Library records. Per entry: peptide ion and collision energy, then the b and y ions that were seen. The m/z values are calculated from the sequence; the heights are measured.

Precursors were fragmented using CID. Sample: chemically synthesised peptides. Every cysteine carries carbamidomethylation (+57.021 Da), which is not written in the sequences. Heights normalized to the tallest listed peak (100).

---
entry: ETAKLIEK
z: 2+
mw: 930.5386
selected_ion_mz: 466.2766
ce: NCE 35
mz: [389.239,401.755,502.324,701.456,785.440]
rel_int: [33,100,33,67,33]
annotation: ["y3","y7 2+","y4","y6","b7"]

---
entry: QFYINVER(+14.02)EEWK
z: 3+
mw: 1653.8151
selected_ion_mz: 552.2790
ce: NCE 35
mz: [231.621,276.134,333.192,381.201,439.198,445.722,462.235,495.256,532.780,591.277,608.820,661.822,690.351,754.862,761.394,763.886,890.437,894.436]
rel_int: [9,5,65,13,8,20,14,24,7,4,89,15,100,11,3,8,4,1]
annotation: ["y3 2+","b2","y2","y5 2+","b3","y6 2+","y3","y7 2+","b8 2+","y4","y9 2+","b10 2+","y10 2+","b11 2+","y5","y11 2+","y6","b7"]

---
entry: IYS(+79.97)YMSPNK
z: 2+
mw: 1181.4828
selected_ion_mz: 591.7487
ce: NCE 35
mz: [261.156,277.155,288.644,358.208,370.176,444.153,445.241,453.675,535.207,576.281,607.216,738.257,739.344,825.289,906.343,922.342,1036.385,1069.406]
rel_int: [7,41,4,48,1,18,96,2,22,39,3,7,24,7,100,8,10,16]
annotation: ["y2","b2","y5 2+","y3","y6 2+","b3","y4","y7 2+","y8 2+","y5","b4","b5","y6","b6","y7","b7","b8","y8"]

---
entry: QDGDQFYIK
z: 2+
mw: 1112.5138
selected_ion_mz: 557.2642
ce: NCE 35
mz: [244.093,260.197,285.668,301.114,349.697,407.211,416.141,423.260,435.721,493.235,544.200,570.329,691.268,698.387,813.414,854.332,870.436,967.416,985.463]
rel_int: [16,63,16,4,3,2,25,96,12,3,3,100,3,61,9,6,57,16,13]
annotation: ["b2","y2","y4 2+","b3","y5 2+","y6 2+","b4","y3","y7 2+","y8 2+","b5","y4","b6","y5","y6","b7","y7","b8","y8"]

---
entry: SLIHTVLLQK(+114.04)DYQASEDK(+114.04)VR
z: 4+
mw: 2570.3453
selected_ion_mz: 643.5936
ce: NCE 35
mz: [201.123,211.122,226.137,254.136,258.666,274.187,276.661,283.147,314.207,316.180,326.195,349.512,380.701,382.737,403.867,416.587,424.217,439.279,442.209,451.266,454.930,459.736,503.308,509.284,516.325,522.922,523.765,552.314,565.608,575.649,603.303,604.660,605.297,624.377,631.352,647.674,651.382,662.810,681.891,686.016,707.703,753.389,760.395,763.422,764.466,766.729,783.879,791.084,799.752,827.452,847.427,862.970,877.551,904.450,906.486,918.464,960.992,971.007,1005.609,1010.527,1028.521,1046.522,1061.050,1209.586]
rel_int: [7,1,3,1,5,13,2,2,5,4,4,3,4,8,3,7,28,15,6,12,7,16,14,6,23,27,10,22,32,18,36,19,39,50,100,2,17,18,15,9,17,55,45,15,70,17,90,30,12,19,40,30,28,22,11,26,3,7,17,4,7,2,6,2]
annotation: ["b2","y4 3+","b4 2+","y5 3+","y3 2+","y2","b5 2+","y6 3+","b3","y4 2+","b6 2+","y8 3+","y5 2+","b7 2+","y9 3+","b10 3+","y6 2+","b8 2+","y10 3+","b4","b11 3+","y7 2+","b9 2+","b12 3+","y3","y11 3+","y8 2+","b5","y12 3+","b14 3+","y13 3+","b15 3+","y9 2+","b10 2+","y4","b16 3+","b6","y10 2+","b11 2+","b17 3+","y16 3+","y17 3+","y5","b12 2+","b7","b18 3+","y11 2+","y18 3+","b19 3+","b13 2+","y6","b14 2+","b8","y13 2+","b15 2+","y7","y14 2+","b16 2+","b9","y15 2+","b17 2+","y8","y16 2+","y9"]

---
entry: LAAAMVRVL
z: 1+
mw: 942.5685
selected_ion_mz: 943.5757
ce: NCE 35
mz: [327.203,387.271,458.243,486.340,557.312,617.380,688.417,713.413,759.455,812.481,830.492]
rel_int: [3,7,12,8,12,3,5,100,4,39,69]
annotation: ["b4","y3","b5","y4","b6","y5","y6","b7","y7","b8","y8"]

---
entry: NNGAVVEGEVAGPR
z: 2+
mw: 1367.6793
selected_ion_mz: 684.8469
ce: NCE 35
mz: [229.093,272.172,286.115,329.193,357.152,400.230,456.220,457.241,499.299,555.289,570.804,627.826,628.341,741.353,814.405,870.395,913.474,969.464,1012.542,1040.501,1083.579,1097.522,1140.601]
rel_int: [6,4,9,35,18,18,23,3,20,11,1,1,9,2,58,6,100,9,47,30,6,5,13]
annotation: ["b2","y2","b3","y3","b4","y4","b5","y9 2+","y5","b6","y12 2+","y13 2+","y6","b8","y8","b9","y9","b10","y10","b11","y11","b12","y12"]

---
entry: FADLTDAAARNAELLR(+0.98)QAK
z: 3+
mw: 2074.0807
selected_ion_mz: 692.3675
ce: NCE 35
mz: [219.113,334.140,346.208,365.235,429.756,447.224,503.294,516.759,548.271,573.781,600.346,609.299,616.378,635.865,663.298,671.383,673.820,706.902,729.462,730.362,734.336,764.416,786.904,805.373,814.939,858.504,865.447,871.481,876.410,929.541,964.995,1032.511,1043.584,1217.591,1346.634]
rel_int: [6,14,5,2,1,7,12,7,5,8,12,18,13,8,6,15,21,13,12,26,2,34,17,4,73,11,6,21,2,100,18,1,3,1,1]
annotation: ["b2","b3","y3","y6 2+","y7 2+","b4","y4","b10 2+","b5","b11 2+","y10 2+","b12 2+","y5","y11 2+","b6","y12 2+","b13 2+","y13 2+","y6","b14 2+","b7","y14 2+","b15 2+","b8","y15 2+","y7","b16 2+","y16 2+","b9","y8","b18 2+","b10","y9","b12","b13"]

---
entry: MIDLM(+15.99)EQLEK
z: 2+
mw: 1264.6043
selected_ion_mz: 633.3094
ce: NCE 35
mz: [245.132,276.155,360.159,389.239,397.192,473.243,511.247,517.298,567.789,620.278,646.341,749.321,793.376,877.379,906.460,990.463,1021.487,1119.506,1134.571]
rel_int: [14,8,14,8,1,5,6,8,12,6,9,5,21,8,16,9,100,13,3]
annotation: ["b2","y2","b3","y3","y6 2+","b4","y8 2+","y4","y9 2+","b5","y5","b6","y6","b7","y7","b8","y8","b9","y9"]

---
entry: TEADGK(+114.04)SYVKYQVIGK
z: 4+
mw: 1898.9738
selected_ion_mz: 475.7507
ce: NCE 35
mz: [204.134,231.098,302.135,317.218,354.208,358.664,395.561,402.180,416.287,417.162,418.255,452.886,467.790,495.572,533.623,549.321,557.302,592.837,597.293,600.316,707.409,716.321,742.854,835.504]
rel_int: [2,15,2,2,1,5,4,2,2,6,4,2,9,22,6,14,100,31,2,3,2,1,4,1]
annotation: ["y2","b2","b3","y3","y6 2+","b6 2+","y10 3+","b7 2+","y4","b4","y7 2+","b11 3+","y8 2+","b12 3+","y13 3+","y9 2+","y14 3+","y10 2+","b10 2+","y15 3+","y6","b6","b12 2+","y7"]

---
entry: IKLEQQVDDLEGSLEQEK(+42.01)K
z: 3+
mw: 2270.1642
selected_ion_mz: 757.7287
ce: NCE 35
mz: [242.186,242.660,317.218,352.185,355.270,408.727,446.261,452.243,477.766,480.753,484.313,535.280,545.275,574.320,591.822,601.817,612.372,656.343,659.330,684.854,703.362,728.370,740.430,766.378,784.912,816.446,830.407,839.499,849.433,894.437,903.478,913.463,954.525,958.958,960.500,977.984,1015.500,1063.037,1069.552,1079.547,1089.542,1182.636,1202.626,1311.679,1368.701,1455.733]
rel_int: [3,3,9,1,1,6,13,4,2,12,4,10,9,33,9,7,5,39,5,10,68,26,30,2,12,24,8,8,36,2,15,25,4,3,44,28,12,100,10,3,13,10,2,10,4,1]
annotation: ["b2","b4 2+","y2","y5 2+","b3","y6 2+","y3","y7 2+","b8 2+","y8 2+","b4","b9 2+","y9 2+","y4","b10 2+","y10 2+","b5","b11 2+","y11 2+","b12 2+","y5","b13 2+","b6","y13 2+","b14 2+","y6","y14 2+","b7","b15 2+","y15 2+","y7","b16 2+","b8","y16 2+","y8","b17 2+","y17 2+","b18 2+","b9","y18 2+","y9","b10","y10","b11","b12","b13"]

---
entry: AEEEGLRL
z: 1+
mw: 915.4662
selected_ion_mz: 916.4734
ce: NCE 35
mz: [401.287,458.309,587.351,629.278,716.394,785.379,845.436]
rel_int: [4,57,43,6,100,47,4]
annotation: ["y3","y4","y5","b6","y6","b7","y7"]

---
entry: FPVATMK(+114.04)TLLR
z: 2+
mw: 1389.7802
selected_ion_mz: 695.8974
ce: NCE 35
mz: [245.128,288.203,344.197,372.740,401.287,415.234,438.260,445.234,488.784,495.758,502.335,516.282,524.303,552.299,573.837,622.363,647.322,744.473,875.513,889.460,976.561,990.508,1047.598,1103.592,1146.666,1216.676,1243.719]
rel_int: [16,18,19,3,11,19,2,1,14,2,36,8,7,3,18,100,20,35,36,18,59,6,70,11,33,13,3]
annotation: ["b2","y2","b3","y5 2+","y3","b4","y6 2+","b7 2+","y7 2+","b8 2+","y4","b5","y8 2+","b9 2+","y9 2+","y10 2+","b6","y5","y6","b7","y7","b8","y8","b9","y9","b10","y10"]

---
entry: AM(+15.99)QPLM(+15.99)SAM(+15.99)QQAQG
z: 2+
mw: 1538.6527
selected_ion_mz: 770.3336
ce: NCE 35
mz: [219.080,275.135,347.138,403.194,444.191,531.252,557.275,678.288,704.311,749.325,791.343,836.357,862.380,983.392,1009.415,1137.474,1193.529,1265.532,1336.569]
rel_int: [3,6,26,9,3,15,33,32,100,27,13,64,40,31,33,29,45,38,44]
annotation: ["b2","y3","b3","y4","b4","y5","b5","y6","b6","y7","b7","y8","b8","y9","b9","b10","y11","b11","b12"]